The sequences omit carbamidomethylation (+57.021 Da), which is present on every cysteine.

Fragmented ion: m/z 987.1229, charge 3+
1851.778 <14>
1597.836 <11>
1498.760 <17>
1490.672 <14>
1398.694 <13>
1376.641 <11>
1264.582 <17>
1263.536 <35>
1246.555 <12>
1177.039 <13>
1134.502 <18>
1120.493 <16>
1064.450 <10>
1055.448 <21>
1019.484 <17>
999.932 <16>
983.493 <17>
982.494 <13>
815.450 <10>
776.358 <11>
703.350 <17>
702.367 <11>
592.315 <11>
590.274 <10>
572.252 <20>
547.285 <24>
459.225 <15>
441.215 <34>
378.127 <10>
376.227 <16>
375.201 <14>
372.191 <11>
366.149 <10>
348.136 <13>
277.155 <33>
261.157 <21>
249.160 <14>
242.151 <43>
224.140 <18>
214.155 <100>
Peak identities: 214.155: a2, 224.140: b2-H2O, 242.151: b2, 261.157: y2, 366.149: int FSM, 372.191: b3-NH3, 375.201: y3, 459.225: b4-NH3, 547.285: y5, 590.274: b5-NH3, 702.367: b6-H2O, 703.350: b6-NH3, 776.358: y7, 815.450: b7-H2O, 999.932: y17++, 1019.484: y9, 1055.448: y18-NH3++, 1120.493: y19++, 1134.502: y10, 1177.039: y20++, 1263.536: y11, 1376.641: y12, 1490.672: y13, 1851.778: y16
Best hit: QIFSMLLQFDDMNIEDDKNDTANNK, confident, 99%
PTMs: none | Chemical formula: C125H195N33O46S2 | Calculated monoisotopic mass: 2958.3375 Da | Mass error: +3.2 ppm | Explained intensity: 65% | Bond coverage: 14 of 24 | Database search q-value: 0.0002 | Precursor neutral mass: 2958.347 Da

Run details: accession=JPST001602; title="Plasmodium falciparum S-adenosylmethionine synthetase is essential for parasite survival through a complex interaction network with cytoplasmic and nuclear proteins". Cleavage enzyme: trypsin. Fragmented using HCD.